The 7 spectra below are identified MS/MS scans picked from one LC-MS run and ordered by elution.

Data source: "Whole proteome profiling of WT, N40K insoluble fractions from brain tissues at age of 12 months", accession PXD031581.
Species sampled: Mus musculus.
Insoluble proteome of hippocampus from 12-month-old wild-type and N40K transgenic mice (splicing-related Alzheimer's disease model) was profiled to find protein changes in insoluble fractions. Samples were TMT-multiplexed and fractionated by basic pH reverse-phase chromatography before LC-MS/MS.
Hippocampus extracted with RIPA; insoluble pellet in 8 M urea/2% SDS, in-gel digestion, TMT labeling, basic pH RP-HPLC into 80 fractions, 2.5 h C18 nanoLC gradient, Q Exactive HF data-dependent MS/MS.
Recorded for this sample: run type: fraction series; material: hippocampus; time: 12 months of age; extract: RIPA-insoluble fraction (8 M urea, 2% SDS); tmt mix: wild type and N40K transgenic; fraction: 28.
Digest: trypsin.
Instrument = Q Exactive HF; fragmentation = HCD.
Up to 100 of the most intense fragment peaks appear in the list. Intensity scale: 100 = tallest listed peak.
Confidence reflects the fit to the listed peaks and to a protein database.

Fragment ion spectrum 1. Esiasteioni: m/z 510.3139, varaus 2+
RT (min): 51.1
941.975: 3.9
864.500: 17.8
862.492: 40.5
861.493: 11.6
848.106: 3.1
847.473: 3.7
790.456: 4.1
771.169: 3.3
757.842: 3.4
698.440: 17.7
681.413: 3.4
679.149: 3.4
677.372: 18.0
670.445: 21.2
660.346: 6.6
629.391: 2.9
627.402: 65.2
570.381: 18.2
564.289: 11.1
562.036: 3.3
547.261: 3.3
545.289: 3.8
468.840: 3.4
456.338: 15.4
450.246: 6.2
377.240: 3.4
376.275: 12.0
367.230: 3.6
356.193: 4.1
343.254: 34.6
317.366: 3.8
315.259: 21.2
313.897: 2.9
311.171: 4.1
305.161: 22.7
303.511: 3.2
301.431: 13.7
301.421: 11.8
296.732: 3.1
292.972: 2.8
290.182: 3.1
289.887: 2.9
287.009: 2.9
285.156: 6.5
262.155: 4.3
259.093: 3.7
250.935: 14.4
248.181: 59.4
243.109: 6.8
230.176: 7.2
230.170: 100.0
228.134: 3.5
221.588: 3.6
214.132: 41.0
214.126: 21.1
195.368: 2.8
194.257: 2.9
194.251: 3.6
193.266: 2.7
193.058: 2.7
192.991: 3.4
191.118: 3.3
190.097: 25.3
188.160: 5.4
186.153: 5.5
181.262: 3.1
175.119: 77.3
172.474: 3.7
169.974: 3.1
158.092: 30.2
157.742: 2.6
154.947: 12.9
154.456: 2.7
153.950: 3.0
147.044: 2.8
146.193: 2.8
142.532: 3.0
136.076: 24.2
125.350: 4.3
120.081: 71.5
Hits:
  [TMT6plex]-ILNGAFR, 0.99
Elemental formula: C44[13C]4H79N12[15N]O11
Calculated monoisotopic mass: 1018.6127 Da
Precursor error: +0.6 ppm
Matched intensity: 55%
Bonds covered: 6 of 6
From protein: Lysine-specific demethylase PHF2 (Phf2, Q9WTU0)
Peak assignments: y(1) +R 175.119 | y(4) +GAF 450.246 | y(5) +N 564.289 | y(6) +L 677.372 | b(1) +[TMT6plex]-I 343.254 | b(2) +L 456.338 | b(3) +N 570.381 | b(4) +G 627.402 | b(5) +A 698.440 | y(1)-17 158.092 | y(2)-17 305.161 | y(5)-17 547.261 | y(6)-17 660.346 | b(5)-17 681.413 | a(1) 315.259 | a(5) 670.445 | int. LN 228.134 | int. NGA 243.109 | int. LNG 285.156 | int. LNGA 356.193 | Imm-F 120.081 | cleaved tag 230.170

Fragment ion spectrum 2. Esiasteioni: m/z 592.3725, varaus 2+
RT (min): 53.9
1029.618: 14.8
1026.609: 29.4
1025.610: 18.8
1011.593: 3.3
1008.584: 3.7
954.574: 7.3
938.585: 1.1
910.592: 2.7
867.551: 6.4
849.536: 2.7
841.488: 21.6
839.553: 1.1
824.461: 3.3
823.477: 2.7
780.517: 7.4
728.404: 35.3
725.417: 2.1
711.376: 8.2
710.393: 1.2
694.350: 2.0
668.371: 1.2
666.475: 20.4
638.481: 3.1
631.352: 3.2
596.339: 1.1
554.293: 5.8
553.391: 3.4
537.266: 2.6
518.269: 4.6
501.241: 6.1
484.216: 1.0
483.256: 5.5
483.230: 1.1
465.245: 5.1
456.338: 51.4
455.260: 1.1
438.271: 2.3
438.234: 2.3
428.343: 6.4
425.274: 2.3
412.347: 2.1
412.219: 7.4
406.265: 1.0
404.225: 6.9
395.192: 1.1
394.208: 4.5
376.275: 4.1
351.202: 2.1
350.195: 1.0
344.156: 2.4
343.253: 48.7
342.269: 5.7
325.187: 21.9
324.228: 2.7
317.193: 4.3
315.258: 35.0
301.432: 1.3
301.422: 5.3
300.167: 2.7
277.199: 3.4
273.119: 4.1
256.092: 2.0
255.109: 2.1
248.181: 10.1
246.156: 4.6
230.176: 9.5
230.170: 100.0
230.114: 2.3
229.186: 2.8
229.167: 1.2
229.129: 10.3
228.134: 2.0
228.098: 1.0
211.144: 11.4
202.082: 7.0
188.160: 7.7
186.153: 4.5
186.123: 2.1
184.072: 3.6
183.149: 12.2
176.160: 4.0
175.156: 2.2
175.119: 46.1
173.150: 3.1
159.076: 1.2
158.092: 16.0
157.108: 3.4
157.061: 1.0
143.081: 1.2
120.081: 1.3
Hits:
  [TMT6plex]-ILPLNSAAR, 0.99
Elemental formula: C50[13C]4H95N14[15N]O14
Calculated monoisotopic mass: 1182.7287 Da
Precursor error: +1.4 ppm
Matched intensity: 76%
Bonds covered: 8 of 8
From protein: Transmembrane protein 150C (Tmem150c, Q8C8S3)
Peak assignments: y(1) +R 175.119 | y(2) +A 246.156 | y(3) +A 317.193 | y(4) +S 404.225 | y(5) +N 518.269 | y(6) +L 631.352 | y(7) +P 728.404 | y(8) +L 841.488 | b(1) +[TMT6plex]-I 343.253 | b(2) +L 456.338 | b(3) +P 553.391 | b(4) +L 666.475 | b(5) +N 780.517 | b(6) +S 867.551 | b(7) +A 938.585 | y(1)-18 157.108 | y(1)-17 158.092 | y(2)-17 229.129 | y(3)-17 300.167 | y(5)-17 501.241 | y(7)-18 710.393 | y(7)-17 711.376 | y(8)-18 823.477 | y(8)-17 824.461 | b(6)-18 849.536 | a(1) 315.258 | a(2) 428.343 | a(4) 638.481 | a(6) 839.553 | a(7) 910.592 | int. AA 143.081 | int. SA 159.076 | int. LP-28 183.149 | int. NS-18 184.072 | int. NS 202.082 | int. LP 211.144 | int. LN 228.134 | int. SAA 230.114 | int. NSA-18 255.109 | int. NSA 273.119 | int. LPL 324.228 | int. PLN 325.187 | int. NSAA 344.156 | int. PLNS 412.219 | int. LPLN 438.271 | int. PLNSA 483.256 | int. PLNSAA 554.293 | cleaved tag 230.170

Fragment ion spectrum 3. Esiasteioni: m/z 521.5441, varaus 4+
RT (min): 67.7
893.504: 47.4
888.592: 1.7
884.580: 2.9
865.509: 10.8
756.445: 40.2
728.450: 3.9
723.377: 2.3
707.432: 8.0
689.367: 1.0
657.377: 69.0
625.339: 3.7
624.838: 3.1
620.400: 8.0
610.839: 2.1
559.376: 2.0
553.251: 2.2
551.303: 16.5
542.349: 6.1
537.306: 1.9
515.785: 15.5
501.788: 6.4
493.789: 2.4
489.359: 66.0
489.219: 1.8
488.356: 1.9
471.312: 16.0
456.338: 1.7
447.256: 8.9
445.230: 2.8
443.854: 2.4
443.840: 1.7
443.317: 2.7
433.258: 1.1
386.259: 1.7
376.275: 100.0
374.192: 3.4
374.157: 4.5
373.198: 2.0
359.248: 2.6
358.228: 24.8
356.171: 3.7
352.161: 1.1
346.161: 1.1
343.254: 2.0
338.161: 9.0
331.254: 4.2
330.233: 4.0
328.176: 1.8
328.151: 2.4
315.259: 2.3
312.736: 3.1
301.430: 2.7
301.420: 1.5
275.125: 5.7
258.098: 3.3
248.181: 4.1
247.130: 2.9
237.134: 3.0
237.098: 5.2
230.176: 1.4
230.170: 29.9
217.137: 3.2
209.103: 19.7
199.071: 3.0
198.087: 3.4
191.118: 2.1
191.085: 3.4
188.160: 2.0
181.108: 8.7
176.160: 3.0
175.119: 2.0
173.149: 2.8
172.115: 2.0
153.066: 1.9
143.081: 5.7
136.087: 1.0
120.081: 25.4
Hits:
  [TMT6plex]-QIADVHHAFQSMIK[TMT6plex], 0.99
Elemental formula: C88[13C]8H153N23[15N]2O24S
Calculated monoisotopic mass: 2082.1450 Da
Precursor error: +1.1 ppm
Matched intensity: 83%
Bonds covered: 13 of 13
From protein: Nesprin-1 (Syne1, Q6ZWR6)
Peak assignments: y(1) +K[TMT6plex] 376.275 | y(2) +I 489.359 | y(3) +M 620.400 | y(4) +S 707.432 | b(1) +[TMT6plex]-Q 358.228 | b(2) +I 471.312 | b(3) +A 542.349 | b(4) +D 657.377 | b(5) +V 756.445 | b(6) +H 893.504 | b(6)^2 447.256 | b(7)^2 +H 515.785 | b(8)^2 +A 551.303 | b(9)^2 +F 624.838 | y(1)-17 359.248 | b(11)-18^2 723.377 | a(1) 330.233 | a(2) 443.317 | a(5) 728.450 | a(6) 865.509 | int. HA-28 181.108 | int. HA 209.103 | int. VH 237.134 | int. HH-28 247.130 | int. HH 275.125 | int. HHA 346.161 | int. DVH 352.161 | int. HAF 356.171 | int. VHH 374.192 | int. VHHA 445.230 | int. DVHH 489.219 | Imm-F 120.081 | cleaved tag 230.170 | b(9)^2+i 625.339

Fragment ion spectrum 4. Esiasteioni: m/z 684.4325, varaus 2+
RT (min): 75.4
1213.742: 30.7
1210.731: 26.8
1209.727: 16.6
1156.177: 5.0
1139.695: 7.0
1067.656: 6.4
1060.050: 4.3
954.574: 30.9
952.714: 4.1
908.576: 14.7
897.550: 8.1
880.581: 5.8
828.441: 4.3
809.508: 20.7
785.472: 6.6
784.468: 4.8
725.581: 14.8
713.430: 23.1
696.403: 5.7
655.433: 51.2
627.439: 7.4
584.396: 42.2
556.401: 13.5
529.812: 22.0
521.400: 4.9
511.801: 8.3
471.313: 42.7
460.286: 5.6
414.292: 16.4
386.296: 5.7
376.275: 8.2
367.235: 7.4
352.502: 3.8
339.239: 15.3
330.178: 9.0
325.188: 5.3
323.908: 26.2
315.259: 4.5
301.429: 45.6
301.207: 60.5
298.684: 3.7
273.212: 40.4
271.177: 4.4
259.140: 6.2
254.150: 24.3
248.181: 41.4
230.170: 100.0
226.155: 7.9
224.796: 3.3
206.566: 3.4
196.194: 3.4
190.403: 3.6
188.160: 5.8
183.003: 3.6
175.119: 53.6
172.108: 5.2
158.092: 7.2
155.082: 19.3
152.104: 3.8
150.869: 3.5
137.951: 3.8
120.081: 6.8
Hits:
  [TMT6plex]-ALGLAPGVLATR, 0.99
Elemental formula: C59[13C]4H111N16[15N]O16
Calculated monoisotopic mass: 1366.8499 Da
Precursor error: +0.4 ppm
Matched intensity: 64%
Bonds covered: 8 of 11
From protein: Immunity-related GTPase family Q protein (Irgq, Q8VIM9)
Peak assignments: y(1) +R 175.119 | y(4) +LAT 460.286 | y(7) +PGV 713.430 | y(8) +A 784.468 | y(9) +L 897.550 | y(10) +G 954.574 | y(11) +L 1067.656 | b(1) +[TMT6plex]-A 301.207 | b(2) +L 414.292 | b(3) +G 471.313 | b(4) +L 584.396 | b(5) +A 655.433 | b(7) +PG 809.508 | b(8) +V 908.576 | y(1)-17 158.092 | y(2)-17 259.140 | y(3)-17 330.178 | y(7)-17 696.403 | a(1) 273.212 | a(2) 386.296 | a(4) 556.401 | a(5) 627.439 | a(8) 880.581 | int. PG 155.082 | int. PGV 254.150 | int. APGV 325.188 | int. PGVL 367.235 | cleaved tag 230.170

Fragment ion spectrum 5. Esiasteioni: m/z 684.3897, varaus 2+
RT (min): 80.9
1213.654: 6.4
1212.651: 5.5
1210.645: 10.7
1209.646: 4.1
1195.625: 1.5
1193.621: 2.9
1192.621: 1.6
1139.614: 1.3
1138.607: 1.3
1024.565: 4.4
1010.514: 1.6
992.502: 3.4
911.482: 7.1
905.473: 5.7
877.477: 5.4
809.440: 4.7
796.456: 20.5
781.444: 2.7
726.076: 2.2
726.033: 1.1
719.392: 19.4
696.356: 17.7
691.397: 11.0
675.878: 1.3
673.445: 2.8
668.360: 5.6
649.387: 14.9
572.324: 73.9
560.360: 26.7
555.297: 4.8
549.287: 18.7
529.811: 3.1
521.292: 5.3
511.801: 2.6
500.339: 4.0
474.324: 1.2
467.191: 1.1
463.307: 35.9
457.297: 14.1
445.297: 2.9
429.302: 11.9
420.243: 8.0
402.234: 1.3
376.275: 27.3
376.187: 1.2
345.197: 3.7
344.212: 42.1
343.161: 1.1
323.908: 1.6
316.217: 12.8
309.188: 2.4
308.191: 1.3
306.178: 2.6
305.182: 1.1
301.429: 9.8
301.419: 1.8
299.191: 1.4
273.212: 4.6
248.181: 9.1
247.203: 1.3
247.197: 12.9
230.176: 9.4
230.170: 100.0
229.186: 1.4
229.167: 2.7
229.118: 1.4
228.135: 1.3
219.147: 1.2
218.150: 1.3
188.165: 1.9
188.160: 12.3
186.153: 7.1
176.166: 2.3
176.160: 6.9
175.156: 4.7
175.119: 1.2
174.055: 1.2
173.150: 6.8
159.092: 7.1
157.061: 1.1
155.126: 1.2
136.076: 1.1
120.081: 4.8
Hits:
  [TMT6plex]-NLDFWSK[TMT6plex], 0.99
Elemental formula: C59[13C]8H100N12[15N]2O16
Calculated monoisotopic mass: 1366.7651 Da
Precursor error: -0.2 ppm
Matched intensity: 62%
Bonds covered: 6 of 6
From protein: Protein unc-13 homolog A (Unc13a, Q4KUS2)
Peak assignments: y(1) +K[TMT6plex] 376.275 | y(2) +S 463.307 | y(3) +W 649.387 | y(4) +F 796.456 | y(5) +D 911.482 | y(6) +L 1024.565 | b(1) +[TMT6plex]-N 344.212 | b(2) +L 457.297 | b(3) +D 572.324 | b(4) +F 719.392 | b(5) +W 905.473 | b(6) +S 992.502 | y(2)-18 445.297 | b(3)-17 555.297 | a(1) 316.217 | a(2) 429.302 | a(4) 691.397 | a(5) 877.477 | p-17^2 675.878 | int. LD 229.118 | int. LDF 376.187 | Imm-F 120.081 | Imm-W 159.092 | cleaved tag 230.170

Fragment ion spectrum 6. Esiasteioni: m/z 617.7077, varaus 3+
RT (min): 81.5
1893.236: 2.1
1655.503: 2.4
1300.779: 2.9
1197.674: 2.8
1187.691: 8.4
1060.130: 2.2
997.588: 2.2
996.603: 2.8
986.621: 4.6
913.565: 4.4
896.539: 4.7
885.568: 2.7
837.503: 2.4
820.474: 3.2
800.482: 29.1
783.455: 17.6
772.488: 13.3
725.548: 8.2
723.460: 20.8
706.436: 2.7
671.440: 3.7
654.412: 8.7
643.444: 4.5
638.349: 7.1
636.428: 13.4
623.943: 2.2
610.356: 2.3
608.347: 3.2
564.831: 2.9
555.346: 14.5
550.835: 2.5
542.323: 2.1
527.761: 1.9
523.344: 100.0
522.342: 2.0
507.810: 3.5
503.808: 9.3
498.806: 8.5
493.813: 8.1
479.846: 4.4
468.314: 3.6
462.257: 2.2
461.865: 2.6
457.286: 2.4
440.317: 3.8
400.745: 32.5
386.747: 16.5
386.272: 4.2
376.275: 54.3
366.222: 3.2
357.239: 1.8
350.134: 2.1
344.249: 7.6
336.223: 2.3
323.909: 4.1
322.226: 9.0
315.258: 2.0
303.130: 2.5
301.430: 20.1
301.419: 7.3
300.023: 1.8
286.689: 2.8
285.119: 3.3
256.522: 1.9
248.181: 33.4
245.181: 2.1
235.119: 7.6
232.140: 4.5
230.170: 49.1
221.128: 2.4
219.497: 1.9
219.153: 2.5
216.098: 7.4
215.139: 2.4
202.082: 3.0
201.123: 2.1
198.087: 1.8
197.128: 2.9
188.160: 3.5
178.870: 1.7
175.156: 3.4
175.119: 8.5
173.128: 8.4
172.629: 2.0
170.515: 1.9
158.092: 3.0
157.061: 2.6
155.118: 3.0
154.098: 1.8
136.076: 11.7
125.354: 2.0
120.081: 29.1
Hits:
  [TMT6plex]-RVSVELTNSLFK[TMT6plex], 0.99
Elemental formula: C78[13C]8H145N19[15N]2O23
Calculated monoisotopic mass: 1850.1031 Da
Precursor error: -1.0 ppm
Matched intensity: 65%
Bonds covered: 10 of 11
From protein: Junction plakoglobin (Jup, Q02257)
Peak assignments: y(1) +K[TMT6plex] 376.275 | y(2) +F 523.344 | y(3) +L 636.428 | y(4) +S 723.460 | y(5) +N 837.503 | b(1) +[TMT6plex]-R 386.272 | b(3)^2 +VS 286.689 | b(4) +V 671.440 | b(4)^2 336.223 | b(5) +E 800.482 | b(5)^2 400.745 | b(6) +L 913.565 | b(6)^2 457.286 | b(7)^2 +T 507.810 | b(8)^2 +N 564.831 | b(9)^2 +S 608.347 | y(4)-17 706.436 | y(5)-17 820.474 | b(2)-17 468.314 | b(3)-17 555.346 | b(4)-17 654.412 | b(5)-17 783.455 | b(6)-17 896.539 | b(7)-18 996.603 | b(7)-17 997.588 | b(7)-18^2 498.806 | b(9)-18 1197.674 | a(4) 643.444 | a(5) 772.488 | a(6) 885.568 | int. SL-28 173.128 | int. LT-18 197.128 | int. TN-18 198.087 | int. SL 201.123 | int. NS 202.082 | int. LT 215.139 | int. TN 216.098 | int. TNS-18 285.119 | int. TNS 303.130 | Imm-F 120.081 | cleaved tag 230.170

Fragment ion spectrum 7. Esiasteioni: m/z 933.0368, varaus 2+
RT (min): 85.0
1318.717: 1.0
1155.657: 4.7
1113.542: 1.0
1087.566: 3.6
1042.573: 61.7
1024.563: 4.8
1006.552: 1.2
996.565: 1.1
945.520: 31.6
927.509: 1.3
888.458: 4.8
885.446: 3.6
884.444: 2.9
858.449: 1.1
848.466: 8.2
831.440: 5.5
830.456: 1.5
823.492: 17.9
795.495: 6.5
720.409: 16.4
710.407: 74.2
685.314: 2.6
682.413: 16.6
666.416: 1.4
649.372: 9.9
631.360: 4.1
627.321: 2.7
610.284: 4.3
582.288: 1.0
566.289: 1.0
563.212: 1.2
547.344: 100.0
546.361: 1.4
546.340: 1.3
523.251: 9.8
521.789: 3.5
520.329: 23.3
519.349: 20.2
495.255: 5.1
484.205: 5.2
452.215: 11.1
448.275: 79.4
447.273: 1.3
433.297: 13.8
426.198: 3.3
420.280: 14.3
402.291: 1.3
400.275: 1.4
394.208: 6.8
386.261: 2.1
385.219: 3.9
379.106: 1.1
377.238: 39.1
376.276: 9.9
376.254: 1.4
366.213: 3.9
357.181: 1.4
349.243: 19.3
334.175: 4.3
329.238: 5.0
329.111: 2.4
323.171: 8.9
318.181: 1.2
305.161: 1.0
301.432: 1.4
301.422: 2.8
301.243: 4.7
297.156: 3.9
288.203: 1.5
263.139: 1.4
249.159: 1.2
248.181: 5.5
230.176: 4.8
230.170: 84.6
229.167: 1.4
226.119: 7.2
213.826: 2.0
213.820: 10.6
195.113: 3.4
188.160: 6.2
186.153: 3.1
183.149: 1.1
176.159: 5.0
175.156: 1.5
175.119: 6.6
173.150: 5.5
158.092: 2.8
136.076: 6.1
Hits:
  [TMT6plex]-FAVYLPPQAESGK[TMT6plex], 0.99
Elemental formula: C82[13C]8H139N17[15N]2O23
Calculated monoisotopic mass: 1864.0500 Da
Precursor error: +4.8 ppm
Matched intensity: 83%
Bonds covered: 12 of 12
From protein: S-formylglutathione hydrolase (Esd, Q9R0P3)
Peak assignments: y(1) +K[TMT6plex] 376.276 | y(2) +G 433.297 | y(3) +S 520.329 | y(4) +E 649.372 | y(5) +A 720.409 | y(6) +Q 848.466 | y(7) +P 945.520 | y(8) +P 1042.573 | y(8)^2 521.789 | y(9) +L 1155.657 | y(10) +Y 1318.717 | b(1) +[TMT6plex]-F 377.238 | b(2) +A 448.275 | b(3) +V 547.344 | b(4) +Y 710.407 | b(5) +L 823.492 | y(4)-18 631.360 | y(6)-18 830.456 | y(6)-17 831.440 | y(7)-18 927.509 | y(8)-18 1024.563 | a(1) 349.243 | a(2) 420.280 | a(3) 519.349 | a(4) 682.413 | a(5) 795.495 | int. PP 195.113 | int. PQ 226.119 | int. VY 263.139 | int. PQA 297.156 | int. PPQ 323.171 | int. AVY 334.175 | int. PPQA 394.208 | int. PQAE 426.198 | int. PPQAE 523.251 | int. PPQAES 610.284 | Imm-Y 136.076 | cleaved tag 230.170